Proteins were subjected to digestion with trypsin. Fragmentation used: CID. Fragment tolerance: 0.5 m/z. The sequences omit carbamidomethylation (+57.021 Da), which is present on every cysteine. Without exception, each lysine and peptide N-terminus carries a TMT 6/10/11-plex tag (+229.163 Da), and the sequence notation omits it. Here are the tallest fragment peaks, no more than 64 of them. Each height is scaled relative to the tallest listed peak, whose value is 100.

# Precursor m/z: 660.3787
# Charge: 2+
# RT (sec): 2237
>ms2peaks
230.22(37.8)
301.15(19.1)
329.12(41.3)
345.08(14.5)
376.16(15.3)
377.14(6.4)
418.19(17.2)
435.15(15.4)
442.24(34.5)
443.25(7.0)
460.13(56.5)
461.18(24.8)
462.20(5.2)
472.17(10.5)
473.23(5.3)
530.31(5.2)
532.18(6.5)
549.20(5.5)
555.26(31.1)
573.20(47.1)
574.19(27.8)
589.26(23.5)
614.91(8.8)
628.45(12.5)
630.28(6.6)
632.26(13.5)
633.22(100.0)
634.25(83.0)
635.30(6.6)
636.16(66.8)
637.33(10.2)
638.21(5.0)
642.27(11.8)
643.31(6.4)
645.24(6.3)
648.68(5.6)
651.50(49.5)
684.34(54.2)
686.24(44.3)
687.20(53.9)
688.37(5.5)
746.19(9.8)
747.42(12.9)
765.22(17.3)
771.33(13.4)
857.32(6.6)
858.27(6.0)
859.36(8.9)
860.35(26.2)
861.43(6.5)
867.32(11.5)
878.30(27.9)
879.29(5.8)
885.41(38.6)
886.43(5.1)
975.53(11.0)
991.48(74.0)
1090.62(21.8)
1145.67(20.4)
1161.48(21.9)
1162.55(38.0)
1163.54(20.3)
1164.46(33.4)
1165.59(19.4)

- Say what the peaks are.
  435.15: y3; 549.20: y4; 636.16: y5; 765.22: y6; 878.30: y7; 991.48: y8; 329.12: b1; 442.24: b2; 555.26: b3; 684.34: b4; 771.33: b5; 885.41: b6; 1145.67: b8; 418.19: y3-NH3; 532.18: y4-NH3; 860.35: y7-H2O; 867.32: b6-H2O; 301.15: a1; 651.50: precursor-H2O++; 443.25: b2 13C; 637.33: y5 13C; 861.43: y7-H2O 13C; 879.29: y7 13C; 886.43: b6 13C

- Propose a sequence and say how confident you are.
  VLLESNPYR
Chance of being right: 0.99

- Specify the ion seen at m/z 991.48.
  The peak at m/z 991.48 is assigned to y8, which represents the last 8 residues (LLESNPYR), charge 1+.

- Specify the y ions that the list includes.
  y3, y4, y5, y6, y7 and y8.

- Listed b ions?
  b1, b2, b3, b4, b5, b6 and b8.

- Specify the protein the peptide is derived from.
  Clathrin heavy chain 1 (CLTC, Q00610), residues 959 to 967.